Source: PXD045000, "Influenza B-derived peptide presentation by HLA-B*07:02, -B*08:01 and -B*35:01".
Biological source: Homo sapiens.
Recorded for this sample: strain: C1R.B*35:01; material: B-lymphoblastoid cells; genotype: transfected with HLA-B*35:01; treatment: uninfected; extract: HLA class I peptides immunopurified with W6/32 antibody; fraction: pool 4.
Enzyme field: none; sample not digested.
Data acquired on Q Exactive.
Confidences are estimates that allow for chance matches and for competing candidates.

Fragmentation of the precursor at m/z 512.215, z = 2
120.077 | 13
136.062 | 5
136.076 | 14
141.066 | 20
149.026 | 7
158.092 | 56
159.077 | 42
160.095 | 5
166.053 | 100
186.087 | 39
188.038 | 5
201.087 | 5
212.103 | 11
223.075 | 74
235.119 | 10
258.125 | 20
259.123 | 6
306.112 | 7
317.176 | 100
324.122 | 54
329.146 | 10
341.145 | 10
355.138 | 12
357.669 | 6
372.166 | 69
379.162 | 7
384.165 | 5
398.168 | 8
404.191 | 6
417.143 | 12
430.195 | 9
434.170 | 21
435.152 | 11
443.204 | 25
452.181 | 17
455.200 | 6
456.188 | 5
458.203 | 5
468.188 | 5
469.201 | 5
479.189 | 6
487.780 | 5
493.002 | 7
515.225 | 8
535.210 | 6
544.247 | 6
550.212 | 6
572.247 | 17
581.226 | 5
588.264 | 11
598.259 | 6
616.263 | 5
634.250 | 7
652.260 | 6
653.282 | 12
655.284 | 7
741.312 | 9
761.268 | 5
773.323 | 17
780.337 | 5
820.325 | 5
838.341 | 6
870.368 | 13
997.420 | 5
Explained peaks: 166.053 = y1+ +M(ox) | 223.075 = y2+ +G | 324.122 = y3+ +T | 452.181 = y4+ +Q | 581.226 = y5+ +E | 652.260 = y6+ +A | 838.341 = y7+ +W | 186.087 = b2+ +NA | 372.166 = b3+ +W | 443.204 = b4+ +A | 572.247 = b5+ +E | 159.077 = y2-CH4SO+ | 306.112 = y3-H2O+ | 434.170 = y4-H2O+ | 435.152 = y4-NH3+ | 588.264 = y6-CH4SO+ | 634.250 = y6-H2O+ | 820.325 = y7-H2O+ | 355.138 = b3-NH3+ | 158.092 = a2+ | 201.087 = int(AE) | 258.125 = int(AW) | 329.146 = int(AEQ) | 430.195 = int(AEQT) | 458.203 = int(AWAE) | 515.225 = int(WAEQ)
Candidates, best first: {"NAWAEQTGM(ox)": "very high"}
Modifications: oxidation on M9
Chemical formula: C42H62N12O16S
Theoretical neutral mass: 1022.4127 Da
Explained intensity: 62%
Bonds covered: 7 of 8
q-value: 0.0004
Species: Homo sapiens
Precursor neutral mass: 1022.415 Da